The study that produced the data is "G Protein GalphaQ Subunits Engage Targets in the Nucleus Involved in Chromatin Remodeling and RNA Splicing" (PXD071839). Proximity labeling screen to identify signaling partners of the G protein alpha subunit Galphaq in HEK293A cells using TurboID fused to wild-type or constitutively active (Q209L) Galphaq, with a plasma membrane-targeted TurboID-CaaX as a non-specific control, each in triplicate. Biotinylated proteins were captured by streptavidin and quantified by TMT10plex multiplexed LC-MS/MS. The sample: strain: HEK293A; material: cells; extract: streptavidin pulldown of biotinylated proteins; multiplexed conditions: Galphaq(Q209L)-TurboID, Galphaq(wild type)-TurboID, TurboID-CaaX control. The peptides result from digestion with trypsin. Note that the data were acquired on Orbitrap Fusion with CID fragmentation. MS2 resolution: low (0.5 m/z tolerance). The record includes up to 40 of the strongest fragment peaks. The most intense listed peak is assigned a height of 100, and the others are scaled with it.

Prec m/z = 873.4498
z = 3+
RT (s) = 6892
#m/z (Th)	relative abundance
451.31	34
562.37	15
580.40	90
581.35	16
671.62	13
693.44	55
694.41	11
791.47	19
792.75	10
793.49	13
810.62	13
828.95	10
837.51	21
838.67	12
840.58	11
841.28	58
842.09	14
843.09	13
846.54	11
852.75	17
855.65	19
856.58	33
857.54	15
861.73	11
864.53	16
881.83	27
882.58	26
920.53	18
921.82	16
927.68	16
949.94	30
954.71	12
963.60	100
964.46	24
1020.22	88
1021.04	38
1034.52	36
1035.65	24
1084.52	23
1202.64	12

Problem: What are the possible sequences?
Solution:
1. [TMTpro]-MAANVENPASADSEAYIEK[TMTpro] (very strong, 99%)

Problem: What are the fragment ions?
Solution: y1+ at 451.31 | y2-H2O+ at 562.37 | y2+ at 580.40 | y2+ iso1 at 581.35 | y3+ at 693.44 | y3+ iso1 at 694.41 | b5+ at 791.47 | b14-H2O++ at 837.51 | b14++ at 846.54 | y4+ at 856.58 | y4+ iso1 at 857.54 | b15++ at 881.83 | b6+ at 920.53 | y5+ at 927.68 | b16-H2O++ at 954.71 | b16++ at 963.60 | b17++ at 1020.22 | b7+ at 1034.52 | b7+ iso1 at 1035.65 | b18++ at 1084.52 | b9+ at 1202.64

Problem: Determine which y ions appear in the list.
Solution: y1, y2, y3, y4 and y5.

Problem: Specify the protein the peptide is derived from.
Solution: Kinesin-like protein KIF13B (KIF13B, Q9NQT8), residues 1324 to 1342.

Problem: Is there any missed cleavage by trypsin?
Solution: No missed sites.